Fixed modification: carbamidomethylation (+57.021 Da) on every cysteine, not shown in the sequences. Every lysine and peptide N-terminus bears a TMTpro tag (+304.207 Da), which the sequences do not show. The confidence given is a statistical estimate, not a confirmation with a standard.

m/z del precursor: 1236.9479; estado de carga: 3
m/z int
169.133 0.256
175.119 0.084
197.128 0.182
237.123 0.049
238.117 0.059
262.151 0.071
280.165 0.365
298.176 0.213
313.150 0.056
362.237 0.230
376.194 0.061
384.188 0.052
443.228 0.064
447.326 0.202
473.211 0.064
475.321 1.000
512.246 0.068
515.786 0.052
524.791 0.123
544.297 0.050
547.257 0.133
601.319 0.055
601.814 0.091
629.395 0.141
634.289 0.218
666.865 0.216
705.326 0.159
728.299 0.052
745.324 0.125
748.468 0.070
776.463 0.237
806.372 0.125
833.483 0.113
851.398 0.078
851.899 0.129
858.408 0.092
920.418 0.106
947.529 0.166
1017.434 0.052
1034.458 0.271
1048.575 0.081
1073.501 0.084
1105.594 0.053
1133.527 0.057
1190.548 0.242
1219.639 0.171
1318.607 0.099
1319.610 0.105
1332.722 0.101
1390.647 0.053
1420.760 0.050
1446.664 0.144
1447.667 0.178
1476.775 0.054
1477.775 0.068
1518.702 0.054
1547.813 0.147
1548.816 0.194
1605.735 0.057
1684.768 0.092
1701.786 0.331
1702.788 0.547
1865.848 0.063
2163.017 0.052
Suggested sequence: GIPGFGNTGNISGAPVTYPSAGAQGVNNTASGNNSR, probability 0.99
Modifications: only the fixed ones | Elemental formula: C150[13C]7H247N47[15N]2O55 | Calculated mass: 3707.8213 Da | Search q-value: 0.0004 | Protein match: ATP-dependent RNA helicase DDX42 (DDX42, Q86XP3) | Residues: 762-797 | Organism: Homo sapiens | Stretches of unproven order: P3-G4, S12-G13, P15-Y18, P19-A21, G22-A23, G32-N33
Ions assigned: 169.133 internal PV-CO, 175.119 y1+, 197.128 internal PV, 262.151 y2+, 280.165 internal PVT-H2O, 298.176 internal PVT, 313.150 internal SGAP, 362.237 b1+, 376.194 y3+, 384.188 internal PSAGA, 447.326 a2+, 473.211 y4-NH3+, 475.321 b2+, 512.246 internal PSAGAQ, 547.257 y5+, 629.395 b4+, 634.289 y6+, 705.326 y7+, 748.468 a5+, 776.463 b5+, 806.372 y8+, 833.483 b6+, 851.398 y18++, 851.899 y18++ isotope, 920.418 y9+, 947.529 b7+, 1017.434 y10-NH3+, 1034.458 y10+, 1048.575 b8+, 1105.594 b9+, 1133.527 y11+, 1190.548 y12+, 1219.639 b10+, 1318.607 y13+, 1319.610 y13+ isotope, 1332.722 b11+, 1446.664 y15+, 1447.667 y15+ isotope, 1476.775 b13+, 1477.775 b13+ isotope, 1547.813 b14+, 1548.816 b14+ isotope, 1684.768 y18-NH3+, 1701.786 y18+, 1702.788 y18+ isotope

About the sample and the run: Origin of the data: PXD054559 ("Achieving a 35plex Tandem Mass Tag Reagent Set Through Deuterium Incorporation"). Sample origin: Homo sapiens. The peptides come from proteins digested with trypsin. Fragmentation: HCD.